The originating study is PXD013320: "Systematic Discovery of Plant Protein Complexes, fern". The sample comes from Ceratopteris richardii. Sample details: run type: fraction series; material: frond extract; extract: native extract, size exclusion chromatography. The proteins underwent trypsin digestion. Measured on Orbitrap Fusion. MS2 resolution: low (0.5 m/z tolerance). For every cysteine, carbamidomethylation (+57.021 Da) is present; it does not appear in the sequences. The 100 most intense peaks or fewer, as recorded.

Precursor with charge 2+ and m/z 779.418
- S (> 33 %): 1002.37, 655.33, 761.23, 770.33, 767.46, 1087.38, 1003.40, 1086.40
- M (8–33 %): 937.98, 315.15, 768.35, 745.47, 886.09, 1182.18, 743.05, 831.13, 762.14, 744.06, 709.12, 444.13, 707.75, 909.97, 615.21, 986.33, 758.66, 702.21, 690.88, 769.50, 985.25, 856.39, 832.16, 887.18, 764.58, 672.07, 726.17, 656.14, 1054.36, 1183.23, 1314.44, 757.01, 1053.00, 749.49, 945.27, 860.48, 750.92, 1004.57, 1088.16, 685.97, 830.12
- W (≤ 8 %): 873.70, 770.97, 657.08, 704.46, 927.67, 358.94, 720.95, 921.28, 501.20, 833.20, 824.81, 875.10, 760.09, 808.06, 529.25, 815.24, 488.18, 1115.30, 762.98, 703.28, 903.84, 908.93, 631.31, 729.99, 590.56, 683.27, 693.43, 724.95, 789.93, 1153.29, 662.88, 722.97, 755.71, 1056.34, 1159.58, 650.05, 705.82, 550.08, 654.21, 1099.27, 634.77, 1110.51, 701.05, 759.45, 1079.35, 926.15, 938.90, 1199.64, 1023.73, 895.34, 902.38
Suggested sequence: FTPNLVAISQQDPK - 99%
PTMs: none
Formula: C70H112N18O22
Bond coverage: 8 of 13
Neutral mass: 1556.821 Da
What each peak is:
358.94: y3
615.21: y5
654.21: b6-18
655.33: y12^2+
672.07: b6
702.21: y6
703.28: y6 isotope
726.17: b7-17
743.05: b7
770.33: prec-18^2+
815.24: y7
856.39: b8
886.09: y8
887.18: y8 isotope
926.15: b9-17
985.25: y9
1054.36: b10-17
1314.44: b12